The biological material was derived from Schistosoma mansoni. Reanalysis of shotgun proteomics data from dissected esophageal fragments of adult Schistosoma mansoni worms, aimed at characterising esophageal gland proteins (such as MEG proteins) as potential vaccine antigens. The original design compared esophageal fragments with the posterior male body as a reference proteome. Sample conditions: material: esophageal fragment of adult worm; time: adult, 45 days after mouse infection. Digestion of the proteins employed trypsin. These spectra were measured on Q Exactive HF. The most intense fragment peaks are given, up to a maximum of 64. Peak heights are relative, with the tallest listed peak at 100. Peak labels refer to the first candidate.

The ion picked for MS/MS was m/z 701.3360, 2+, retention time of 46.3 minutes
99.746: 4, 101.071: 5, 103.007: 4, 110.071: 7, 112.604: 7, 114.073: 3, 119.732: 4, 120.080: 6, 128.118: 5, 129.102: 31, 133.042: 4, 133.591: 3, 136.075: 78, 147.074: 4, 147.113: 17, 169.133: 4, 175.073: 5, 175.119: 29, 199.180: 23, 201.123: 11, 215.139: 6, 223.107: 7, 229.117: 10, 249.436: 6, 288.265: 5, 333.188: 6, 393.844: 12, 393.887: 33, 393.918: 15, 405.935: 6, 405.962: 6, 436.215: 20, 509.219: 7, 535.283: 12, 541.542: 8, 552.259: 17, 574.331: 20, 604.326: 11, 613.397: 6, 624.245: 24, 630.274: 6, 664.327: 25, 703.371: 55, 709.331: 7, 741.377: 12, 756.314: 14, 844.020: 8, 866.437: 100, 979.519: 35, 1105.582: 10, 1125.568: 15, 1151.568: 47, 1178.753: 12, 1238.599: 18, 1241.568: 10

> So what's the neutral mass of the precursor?
The m/z less the proton mass (1.00728), all multiplied by 2, is 1400.657 Da.

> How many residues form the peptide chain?
12 residues long.

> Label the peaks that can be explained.
mz,ion
175.119,y1
333.188,y3
574.331,y5
703.371,y6
866.437,y7
979.519,y8
1151.568,y10
1238.599,y11
223.107,a2
201.123,internal DL-CO
229.117,internal DL
101.071,imm(Q)
136.075,imm(Y)

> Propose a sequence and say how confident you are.
YSGDLYELQASR, probability 0.99

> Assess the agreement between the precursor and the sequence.
By calculation the m/z is 701.3359, which means an error of +0.2 ppm.

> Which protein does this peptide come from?
Host cell factor (DHcf) (A0A3Q0KJ30), residues 97 to 108; the same sequence is also encoded elsewhere (other genes: 1).

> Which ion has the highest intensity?
For m/z 866.437, the assignment is y7: the last 7 residues (YELQASR), charge 1+.

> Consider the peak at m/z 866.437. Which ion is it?
m/z: 866.437 | Ion: y7 | Description: the last 7 residues (YELQASR), charge 1+